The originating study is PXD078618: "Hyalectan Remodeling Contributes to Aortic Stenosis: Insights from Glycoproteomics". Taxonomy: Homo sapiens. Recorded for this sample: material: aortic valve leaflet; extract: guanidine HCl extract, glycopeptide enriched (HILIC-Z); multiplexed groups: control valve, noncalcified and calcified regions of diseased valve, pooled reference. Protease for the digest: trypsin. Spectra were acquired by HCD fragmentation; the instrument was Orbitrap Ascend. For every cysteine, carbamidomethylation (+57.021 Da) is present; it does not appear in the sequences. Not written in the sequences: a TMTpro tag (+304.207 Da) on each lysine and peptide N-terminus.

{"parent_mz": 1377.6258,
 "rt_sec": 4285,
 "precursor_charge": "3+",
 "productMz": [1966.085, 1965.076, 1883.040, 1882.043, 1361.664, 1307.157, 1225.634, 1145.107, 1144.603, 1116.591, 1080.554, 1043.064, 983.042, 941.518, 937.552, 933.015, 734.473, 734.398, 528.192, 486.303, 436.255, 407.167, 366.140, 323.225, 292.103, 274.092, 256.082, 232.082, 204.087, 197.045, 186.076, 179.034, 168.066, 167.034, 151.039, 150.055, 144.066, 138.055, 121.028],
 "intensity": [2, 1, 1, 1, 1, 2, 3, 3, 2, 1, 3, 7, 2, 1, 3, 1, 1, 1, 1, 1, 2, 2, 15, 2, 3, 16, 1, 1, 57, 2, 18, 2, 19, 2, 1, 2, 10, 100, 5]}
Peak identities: none made
Putative peptide: no confident match
Measured neutral mass: 4129.856 Da